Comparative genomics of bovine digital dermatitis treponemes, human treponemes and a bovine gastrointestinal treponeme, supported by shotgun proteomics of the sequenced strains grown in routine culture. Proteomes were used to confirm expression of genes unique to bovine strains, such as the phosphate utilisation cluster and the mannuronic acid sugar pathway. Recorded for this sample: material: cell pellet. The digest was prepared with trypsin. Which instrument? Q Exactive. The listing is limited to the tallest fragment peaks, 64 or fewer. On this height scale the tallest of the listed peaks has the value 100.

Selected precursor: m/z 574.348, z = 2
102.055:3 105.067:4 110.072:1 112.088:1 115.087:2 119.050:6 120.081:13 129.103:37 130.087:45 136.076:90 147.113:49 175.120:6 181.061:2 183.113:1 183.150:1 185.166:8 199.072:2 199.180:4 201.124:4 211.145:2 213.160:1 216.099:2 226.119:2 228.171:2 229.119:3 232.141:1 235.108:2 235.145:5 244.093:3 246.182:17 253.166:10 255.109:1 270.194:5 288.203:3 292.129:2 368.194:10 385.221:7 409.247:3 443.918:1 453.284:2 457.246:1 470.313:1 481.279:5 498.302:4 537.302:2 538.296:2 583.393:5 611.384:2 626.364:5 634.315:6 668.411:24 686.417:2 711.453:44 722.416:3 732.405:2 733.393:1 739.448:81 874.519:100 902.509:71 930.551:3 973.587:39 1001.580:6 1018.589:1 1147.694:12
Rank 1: IRDLIGAYVK
Confidence: secure
Formula: C53H90N14O14
Monoisotopic mass: 1146.6761 Da
Explained intensity: 86%
Measured neutral mass: 1146.681 Da
Order taken from the database: I1-R2
Identified fragments:
102.055 3 ?
105.067 4 ?
110.072 1 ?
112.088 1 Imm-R-NH3
115.087 2 ?
119.050 6 ?
120.081 13 ?
129.103 37 y1-H2O
130.087 45 y1-NH3
136.076 90 Imm-Y
147.113 49 y1
175.120 6 ?
181.061 2 ?
183.113 1 ?
183.150 1 ?
185.166 8 ?
199.072 2 ?
199.180 4 ?
201.124 4 internal DL-CO
211.145 2 ?
213.160 1 ?
216.099 2 ?
226.119 2 ?
228.171 2 y2-H2O
229.119 3 internal DL
232.141 1 ?
235.108 2 internal AY
235.145 5 ?
244.093 3 ?
246.182 17 y2
253.166 10 b2-NH3
255.109 1 ?
270.194 5 b2
288.203 3 ?
292.129 2 internal GAY
368.194 10 b3-NH3
385.221 7 b3
409.247 3 y3
443.918 1 ?
453.284 2 ?
457.246 1 ?
470.313 1 a4
481.279 5 b4-NH3
498.302 4 b4
537.302 2 y5
538.296 2 ?
583.393 5 a5
611.384 2 b5
626.364 5 ?
634.315 6 ?
668.411 24 b6
686.417 2 ?
711.453 44 a7
722.416 3 b7-NH3
732.405 2 ?
733.393 1 ?
739.448 81 b7
874.519 100 a8
902.509 71 b8
930.551 3 ?
973.587 39 a9
1001.580 6 b9
1018.589 1 ?
1147.694 12 ?